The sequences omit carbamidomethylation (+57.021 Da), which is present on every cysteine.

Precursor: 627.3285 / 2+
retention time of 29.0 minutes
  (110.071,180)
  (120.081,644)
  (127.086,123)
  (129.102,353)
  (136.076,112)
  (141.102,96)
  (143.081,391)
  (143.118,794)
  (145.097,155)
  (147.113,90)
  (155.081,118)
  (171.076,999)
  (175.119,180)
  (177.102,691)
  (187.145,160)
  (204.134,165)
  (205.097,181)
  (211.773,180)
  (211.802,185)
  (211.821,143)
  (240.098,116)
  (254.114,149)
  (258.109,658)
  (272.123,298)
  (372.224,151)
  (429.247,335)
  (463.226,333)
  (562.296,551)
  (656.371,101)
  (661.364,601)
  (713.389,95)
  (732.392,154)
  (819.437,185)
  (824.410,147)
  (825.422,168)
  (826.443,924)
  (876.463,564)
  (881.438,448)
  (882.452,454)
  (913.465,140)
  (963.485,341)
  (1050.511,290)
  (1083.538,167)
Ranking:
#1 KPFKCTKCGK: 90%
Modified residues: only the fixed ones
Chemical formula: C54H92N16O14S2
Theoretical neutral mass: 1252.6420 Da
Intensity explained: 15%
Source protein: Zinc finger protein 85 (ZNF85, Q03923)
Protein positions: 172-181
Measured neutral mass: 1252.642 Da
Matched peaks:
F immonium	120.081
y1-H2O	129.102
y1	147.113
y2	204.134
y7	881.438
b8	1050.511

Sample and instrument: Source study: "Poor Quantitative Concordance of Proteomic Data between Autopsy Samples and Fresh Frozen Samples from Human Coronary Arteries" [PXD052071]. The specimen is from Homo sapiens. Sample conditions: material: left anterior descending coronary artery, proximal segment. The peptides come from proteins digested with trypsin. The mass spectrometer used was Q Exactive HF, with HCD as the fragmentation method.